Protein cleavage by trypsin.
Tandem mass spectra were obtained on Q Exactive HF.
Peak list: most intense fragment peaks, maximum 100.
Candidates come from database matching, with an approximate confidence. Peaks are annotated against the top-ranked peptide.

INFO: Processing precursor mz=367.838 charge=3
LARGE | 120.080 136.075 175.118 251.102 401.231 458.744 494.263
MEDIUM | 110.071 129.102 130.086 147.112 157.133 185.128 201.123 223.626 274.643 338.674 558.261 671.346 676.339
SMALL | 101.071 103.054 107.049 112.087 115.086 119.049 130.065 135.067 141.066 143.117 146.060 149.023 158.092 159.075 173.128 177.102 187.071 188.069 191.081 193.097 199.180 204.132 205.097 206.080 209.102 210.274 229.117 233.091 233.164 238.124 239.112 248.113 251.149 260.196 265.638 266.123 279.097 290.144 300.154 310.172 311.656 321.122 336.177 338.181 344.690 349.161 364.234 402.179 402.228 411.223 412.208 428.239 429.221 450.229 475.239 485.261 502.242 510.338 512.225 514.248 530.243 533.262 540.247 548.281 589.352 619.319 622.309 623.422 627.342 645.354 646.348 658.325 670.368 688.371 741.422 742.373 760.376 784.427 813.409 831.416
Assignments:
* 147.112 = y1 +K
* 310.172 = y2 +Y
* 411.223 = y3 +T
* 548.281 = y4 +H
* 274.643 = y4++
* 619.319 = y5 +A
* 676.339 = y6 +G
* 338.674 = y6++
* 412.208 = y7++ +F
* 279.097 = b2 +DY
* 129.102 = y1-H2O
* 130.086 = y1-NH3
* 265.638 = y4-H2O++
* 658.325 = y6-H2O
* 251.102 = a2
* 266.123 = internal GAH
* 402.179 = internal HTY
* 110.071 = immonium H
* 120.080 = immonium F
* 136.075 = immonium Y
Matches:
#1 DYFGAHTYK (almost certain)
Formula: C52H68N12O15; Monoisotopic mass: 1100.4927 Da; Explained intensity: 34%; Bonds covered: 7 of 8